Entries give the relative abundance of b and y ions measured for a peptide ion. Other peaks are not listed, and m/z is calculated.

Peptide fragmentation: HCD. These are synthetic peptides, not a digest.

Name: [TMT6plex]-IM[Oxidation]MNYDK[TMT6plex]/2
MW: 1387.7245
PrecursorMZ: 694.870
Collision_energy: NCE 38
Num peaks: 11
343.25 57 b1+
376.28 100 y1+
490.29 11 b2+
491.30 16 y2+
621.33 3 b3+
654.37 30 y3+
735.37 3 b4+
768.41 16 y4+
899.45 16 y5+
1013.46 5 b6+
1046.48 3 y6+

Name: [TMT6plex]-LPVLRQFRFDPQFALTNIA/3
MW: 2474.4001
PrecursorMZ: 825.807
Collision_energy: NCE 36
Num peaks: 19
203.14 4 y2+
343.25 11 b1+
404.78 2 b5++
539.38 1 b3+
620.40 2 b8++
652.46 1 b4+
693.93 2 b9++
749.42 5 y7+
751.45 100 b10++
799.97 1 b11++
864.00 2 b12++
937.54 2 b13++
973.05 6 b14++
974.53 3 y9+
1029.60 4 b15++
1067.08 2 y18++
1080.12 2 b16++
1137.14 13 b17++
1501.88 1 b10+

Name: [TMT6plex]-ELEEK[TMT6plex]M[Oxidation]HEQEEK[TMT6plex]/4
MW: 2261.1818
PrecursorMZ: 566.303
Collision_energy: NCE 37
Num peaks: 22
359.21 12 b1+
376.28 71 y1+
457.92 19 b7+++
472.30 12 b2+
500.93 38 b8+++
505.32 83 y2+
511.61 2 y8+++
514.76 14 y6++
543.62 14 b9+++
544.32 100 b5++
586.63 7 b10+++
601.34 21 b3+
617.84 79 b6++
634.36 98 y3+
686.37 29 b7++
730.38 14 b4+
750.89 12 b8++
762.42 79 y4+
814.92 2 b9++
891.46 29 y5+
943.96 5 b11++
1028.52 5 y6+

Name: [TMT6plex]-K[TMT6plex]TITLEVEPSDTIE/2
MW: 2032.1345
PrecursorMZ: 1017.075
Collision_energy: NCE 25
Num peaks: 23
261.14 5 y2+
362.19 3 y3+
477.22 1 y4+
587.43 5 b1+
622.40 16 b7++
661.30 100 y6+
686.93 84 b8++
688.48 1 b2+
735.45 12 b9++
778.97 13 b10++
790.35 17 y7+
801.56 6 b3+
836.48 73 b11++
887.01 100 b12++
889.41 4 y8+
902.61 4 b4+
943.55 99 b13++
1015.69 10 b5+
1131.54 1 y10+
1144.73 10 b6+
1232.59 1 y11+
1243.80 17 b7+
1372.85 46 b8+

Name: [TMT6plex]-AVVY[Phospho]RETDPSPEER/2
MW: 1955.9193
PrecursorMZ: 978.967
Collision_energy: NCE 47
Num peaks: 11
175.12 75 y1+
301.21 90 b1+
304.16 52 y2+
400.28 79 b2+
499.34 42 b3+
530.26 18 y4+
622.30 11 b8++
714.34 100 y6+
742.37 8 b4+
1128.57 5 b7+
1243.59 6 b8+

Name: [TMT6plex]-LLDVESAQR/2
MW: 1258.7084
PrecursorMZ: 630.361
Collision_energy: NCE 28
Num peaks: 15
175.12 34 y1+
343.25 35 b1+
374.21 3 y3+
456.34 17 b2+
461.25 47 y4+
571.37 100 b3+
590.29 8 y5+
670.43 14 b4+
689.36 98 y6+
799.48 41 b5+
804.38 17 y7+
886.51 13 b6+
917.47 34 y8+
957.55 15 b7+
1085.60 21 b8+

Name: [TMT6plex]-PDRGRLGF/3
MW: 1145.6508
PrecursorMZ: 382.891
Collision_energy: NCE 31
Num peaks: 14
166.09 100 y1+
223.11 45 y2+
299.68 66 b3++
336.19 2 y3+
353.21 36 y6++
406.24 7 b5++
410.72 2 y7++
442.25 41 b2+
462.78 7 b6++
491.29 16 b7++
492.29 29 y4+
549.31 59 y5+
598.35 9 b3+
655.37 2 b4+

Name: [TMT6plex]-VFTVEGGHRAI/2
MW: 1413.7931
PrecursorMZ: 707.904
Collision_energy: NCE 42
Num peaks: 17
132.10 6 y1+
329.24 100 b1+
359.24 18 y3+
476.31 44 b2+
496.30 9 y4+
577.35 55 b3+
606.84 14 b9++
610.34 82 y6+
676.42 34 b4+
739.38 21 y7+
805.47 24 b5+
838.45 18 y8+
862.49 30 b6+
919.51 56 b7+
939.50 30 y9+
1056.57 10 b8+
1086.57 57 y10+

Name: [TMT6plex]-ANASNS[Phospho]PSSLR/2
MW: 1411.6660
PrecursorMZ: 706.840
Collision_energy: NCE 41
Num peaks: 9
175.12 60 y1+
288.20 11 y2+
301.21 24 b1+
375.24 10 y3+
415.25 23 b2+
486.29 27 b3+
559.32 100 y5+
573.32 25 b4+
687.36 31 b5+